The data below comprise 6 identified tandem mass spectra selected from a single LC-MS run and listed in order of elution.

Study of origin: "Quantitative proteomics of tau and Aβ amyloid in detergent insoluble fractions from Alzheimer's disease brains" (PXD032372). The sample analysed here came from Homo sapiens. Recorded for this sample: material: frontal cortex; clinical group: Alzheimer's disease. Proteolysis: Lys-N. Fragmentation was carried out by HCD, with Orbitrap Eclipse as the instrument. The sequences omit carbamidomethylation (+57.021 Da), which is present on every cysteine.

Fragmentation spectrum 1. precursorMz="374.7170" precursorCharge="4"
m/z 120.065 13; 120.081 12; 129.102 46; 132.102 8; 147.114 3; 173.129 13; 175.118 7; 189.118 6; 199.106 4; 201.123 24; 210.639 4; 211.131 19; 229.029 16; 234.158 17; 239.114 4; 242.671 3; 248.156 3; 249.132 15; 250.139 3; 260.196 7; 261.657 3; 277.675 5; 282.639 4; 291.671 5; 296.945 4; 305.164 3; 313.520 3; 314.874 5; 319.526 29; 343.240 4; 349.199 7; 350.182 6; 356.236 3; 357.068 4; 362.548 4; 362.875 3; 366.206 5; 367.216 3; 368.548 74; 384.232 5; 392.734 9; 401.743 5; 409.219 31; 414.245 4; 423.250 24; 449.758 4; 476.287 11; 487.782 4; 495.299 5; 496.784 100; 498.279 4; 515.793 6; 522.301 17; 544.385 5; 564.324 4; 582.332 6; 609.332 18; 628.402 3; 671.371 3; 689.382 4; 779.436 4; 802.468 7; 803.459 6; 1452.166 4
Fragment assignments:
132.102 → y1
260.196 → y2
544.385 → y5
802.468 → y7
401.743 → y7(2+)
515.793 → y9(2+)
367.216 → b3
392.734 → y7-H2O(2+)
449.758 → y8-NH3(2+)
249.132 → b2-NH3
349.199 → b3-H2O
350.182 → b3-NH3
282.639 → b5-NH3(2+)
Peptide call: KHTVDIEEKGVKL, 0.90
PTMs: none
Precursor mass error: -1.1 ppm
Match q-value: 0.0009
Protein: Septin-5 (SEPTIN5, Q99719)
Position in protein: 90-102

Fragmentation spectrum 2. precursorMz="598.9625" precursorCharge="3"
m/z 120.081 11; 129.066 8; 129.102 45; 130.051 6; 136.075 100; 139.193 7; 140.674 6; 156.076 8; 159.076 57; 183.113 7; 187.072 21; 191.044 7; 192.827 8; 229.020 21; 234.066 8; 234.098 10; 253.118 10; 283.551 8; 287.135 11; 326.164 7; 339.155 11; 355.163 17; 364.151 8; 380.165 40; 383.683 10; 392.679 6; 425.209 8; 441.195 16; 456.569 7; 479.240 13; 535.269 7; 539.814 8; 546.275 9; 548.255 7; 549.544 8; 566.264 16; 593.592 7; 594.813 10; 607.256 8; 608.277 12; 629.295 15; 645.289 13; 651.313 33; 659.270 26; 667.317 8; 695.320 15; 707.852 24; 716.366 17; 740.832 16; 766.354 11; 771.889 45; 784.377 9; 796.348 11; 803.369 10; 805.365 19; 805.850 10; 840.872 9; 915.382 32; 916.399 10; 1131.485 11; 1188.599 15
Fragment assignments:
253.118 → y2
651.313 → b7
326.164 → b7(2+)
1188.599 → b12
594.813 → b12(2+)
707.852 → b14(2+)
771.889 → b15(2+)
364.151 → y3-NH3
355.163 → PEQ internal
136.075 → imm(Y)
Peptide call: KHGAGAEISTVHPEQYA, 0.90
PTMs: none
Precursor mass error: -2.2 ppm
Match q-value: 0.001
Protein: Phosphatidylinositol 5-phosphate 4-kinase type-2 gamma (PIP4K2C, Q8TBX8)
Position in protein: 393-409

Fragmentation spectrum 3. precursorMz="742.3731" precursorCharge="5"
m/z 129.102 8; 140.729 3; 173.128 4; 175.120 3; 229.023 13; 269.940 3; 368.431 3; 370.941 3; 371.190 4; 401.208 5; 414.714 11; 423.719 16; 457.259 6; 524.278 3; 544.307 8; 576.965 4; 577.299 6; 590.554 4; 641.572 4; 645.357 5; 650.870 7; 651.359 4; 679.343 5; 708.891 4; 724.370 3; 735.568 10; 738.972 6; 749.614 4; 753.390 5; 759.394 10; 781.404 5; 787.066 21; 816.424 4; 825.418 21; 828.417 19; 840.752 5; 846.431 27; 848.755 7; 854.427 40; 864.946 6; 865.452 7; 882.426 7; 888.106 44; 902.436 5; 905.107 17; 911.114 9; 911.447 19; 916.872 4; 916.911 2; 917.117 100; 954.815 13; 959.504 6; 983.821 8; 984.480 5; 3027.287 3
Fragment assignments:
175.120 → y1
650.870 → y11(2+)
816.424 → y14(2+)
864.946 → y15(2+)
576.965 → y15(3+)
724.370 → y19(3+)
753.390 → y20(3+)
787.066 → y21(3+)
825.418 → y22(3+)
854.427 → y23(3+)
888.106 → y24(3+)
917.117 → y25(3+)
954.815 → y26(3+)
983.821 → y27(3+)
544.307 → b5
645.357 → b6
759.394 → b7
846.431 → b8
423.719 → b8(2+)
959.504 → b9
911.447 → b17(2+)
828.417 → b8-H2O
414.714 → b8-H2O(2+)
902.436 → b17-H2O(2+)
738.972 → p-NH3(5+)
577.299 → y15(3+) iso1
865.452 → y15(2+) iso1
Peptide call: KSQSLTNSLSTSDTSQRGTPSEDEAKAETIRNLR, 0.90
PTMs: none
Precursor mass error: -1.8 ppm
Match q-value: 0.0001
Protein: Synapsin-3 (SYN3, O14994)
Position in protein: 538-571

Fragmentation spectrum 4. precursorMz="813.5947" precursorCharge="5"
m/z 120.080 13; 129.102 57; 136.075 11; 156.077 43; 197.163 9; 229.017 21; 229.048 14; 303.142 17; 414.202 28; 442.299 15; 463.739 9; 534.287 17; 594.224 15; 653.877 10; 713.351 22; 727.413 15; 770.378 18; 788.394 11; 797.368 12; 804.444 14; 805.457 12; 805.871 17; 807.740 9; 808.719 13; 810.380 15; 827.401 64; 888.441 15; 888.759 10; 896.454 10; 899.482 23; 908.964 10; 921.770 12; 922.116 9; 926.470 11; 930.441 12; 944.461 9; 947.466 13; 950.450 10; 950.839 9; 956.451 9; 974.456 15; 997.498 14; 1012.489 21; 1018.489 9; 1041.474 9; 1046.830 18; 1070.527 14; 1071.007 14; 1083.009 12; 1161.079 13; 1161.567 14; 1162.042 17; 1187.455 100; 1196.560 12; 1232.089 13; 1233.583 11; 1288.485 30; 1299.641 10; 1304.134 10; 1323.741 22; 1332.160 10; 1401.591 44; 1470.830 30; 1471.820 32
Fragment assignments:
534.287 → y5
1299.641 → y12
1083.009 → y19(2+)
1161.079 → y21(2+)
1196.560 → y22(2+)
1232.089 → y23(2+)
1332.160 → y25(2+)
888.441 → y25(3+)
1046.830 → y30(3+)
713.351 → b7
827.401 → b8
414.202 → b8(2+)
926.470 → b9
463.739 → b9(2+)
1233.583 → b36(3+)
810.380 → b8-NH3
120.080 → imm(F)
Peptide call: KPQGTSNNVSDSSVSLAAGVHCDRPSIPASFPEHPAFLS, 0.90
PTMs: only the fixed ones
Precursor mass error: -3.0 ppm
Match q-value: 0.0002
Protein: Reticulon-3 (RTN3, O95197)
Position in protein: 132-170

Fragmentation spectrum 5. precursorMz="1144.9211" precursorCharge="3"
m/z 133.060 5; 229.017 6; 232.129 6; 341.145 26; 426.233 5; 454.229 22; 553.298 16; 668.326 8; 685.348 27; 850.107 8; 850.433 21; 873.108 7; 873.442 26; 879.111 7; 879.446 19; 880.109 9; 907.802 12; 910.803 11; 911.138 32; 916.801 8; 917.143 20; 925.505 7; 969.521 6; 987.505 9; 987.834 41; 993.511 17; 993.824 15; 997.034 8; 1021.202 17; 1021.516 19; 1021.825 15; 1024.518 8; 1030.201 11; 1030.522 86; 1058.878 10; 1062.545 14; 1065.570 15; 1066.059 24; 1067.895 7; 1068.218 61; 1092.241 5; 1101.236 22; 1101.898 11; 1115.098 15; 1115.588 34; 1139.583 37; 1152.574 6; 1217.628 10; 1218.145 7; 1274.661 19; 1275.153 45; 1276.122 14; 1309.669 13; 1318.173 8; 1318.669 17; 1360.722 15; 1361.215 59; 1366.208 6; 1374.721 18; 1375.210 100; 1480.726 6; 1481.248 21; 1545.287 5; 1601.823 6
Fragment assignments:
133.060 → y1
232.129 → y2
685.348 → y6
1152.574 → b11
997.034 → b19(2+)
1065.570 → b20(2+)
1115.098 → b21(2+)
1274.661 → b24(2+)
1318.173 → b25(2+)
1374.721 → b26(2+)
1480.726 → b28(2+)
668.326 → y6-NH3
1318.669 → y24-NH3(2+)
1601.823 → y30-H2O(2+)
1309.669 → b25-NH3(2+)
1366.208 → b26-NH3(2+)
1275.153 → b24(2+) iso1
Peptide call: [Acetyl]-AVAVGRPSNEELRNLSLSGHVGFDSLPDQLVN, 0.90
PTMs: acetylation on the N-terminus
Precursor mass error: -0.5 ppm
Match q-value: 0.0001
Protein: Septin-11 (SEPTIN11, Q9NVA2)
Position in protein: 2-33

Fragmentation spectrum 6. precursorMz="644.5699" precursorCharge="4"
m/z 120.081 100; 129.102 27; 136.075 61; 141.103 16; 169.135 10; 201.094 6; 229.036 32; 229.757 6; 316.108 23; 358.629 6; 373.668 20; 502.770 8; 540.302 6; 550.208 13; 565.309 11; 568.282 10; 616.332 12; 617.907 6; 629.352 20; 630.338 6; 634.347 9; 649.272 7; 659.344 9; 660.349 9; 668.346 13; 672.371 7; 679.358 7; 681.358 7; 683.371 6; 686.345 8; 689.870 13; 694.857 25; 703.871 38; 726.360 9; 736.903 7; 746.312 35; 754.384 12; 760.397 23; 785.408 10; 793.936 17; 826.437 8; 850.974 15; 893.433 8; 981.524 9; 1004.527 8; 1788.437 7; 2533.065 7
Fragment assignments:
316.108 → y2
550.208 → y4
649.272 → y5
373.668 → y6(2+)
1004.527 → b8
502.770 → b8(2+)
668.346 → b11(2+)
703.871 → b12(2+)
659.344 → b11-H2O(2+)
694.857 → b12-H2O(2+)
120.081 → imm(F)
136.075 → imm(Y)
Peptide call: KACFLRDIPFSAIYFPVYAHC, 0.90
PTMs: only the fixed ones
Precursor mass error: -1.8 ppm
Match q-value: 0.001
Protein: Electrogenic aspartate/glutamate antiporter SLC25A12, mitochondrial (SLC25A12, O75746)
Position in protein: 485-505